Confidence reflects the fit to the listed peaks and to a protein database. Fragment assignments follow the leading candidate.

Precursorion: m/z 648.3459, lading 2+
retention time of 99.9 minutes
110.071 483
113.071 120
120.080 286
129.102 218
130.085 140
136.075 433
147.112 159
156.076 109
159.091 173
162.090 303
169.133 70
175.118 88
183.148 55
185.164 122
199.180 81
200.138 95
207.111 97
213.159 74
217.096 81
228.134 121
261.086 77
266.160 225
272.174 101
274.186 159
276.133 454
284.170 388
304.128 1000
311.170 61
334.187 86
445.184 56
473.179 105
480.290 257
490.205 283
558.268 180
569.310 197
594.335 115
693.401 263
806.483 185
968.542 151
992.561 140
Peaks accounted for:
147.112: y1
284.170: y2
480.290: y4
594.335: y5
693.401: y6
806.483: y7
992.561: y8
304.128: b2
490.205: b3
129.102: y1-H2O
130.085: y1-NH3
266.160: y2-H2O
473.179: b3-NH3
162.090: a1
276.133: a2
185.164: internal IV-CO
213.159: internal IV
311.170: internal VNP
334.187: internal PVH
110.071: immonium H
136.075: immonium Y
159.091: immonium W
Sequence: (+26)-YNWIVNPVHK
Confidence: probable
Matched intensity: 73%; Cleavages seen: 7 of 9; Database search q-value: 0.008; Protein: Ribosomal protein L15 (DASC09_018760, A0AAV5QIP2); Protein positions: 148-157; Neutral mass: 1294.677 Da

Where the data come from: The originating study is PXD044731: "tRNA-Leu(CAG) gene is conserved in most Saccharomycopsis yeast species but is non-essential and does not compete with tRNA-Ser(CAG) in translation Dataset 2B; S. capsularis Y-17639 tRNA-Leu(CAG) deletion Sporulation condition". This one is from Saccharomycopsis capsularis. The digesting enzyme was trypsin. The fragmentation method was HCD, and the measurements were made on Q Exactive.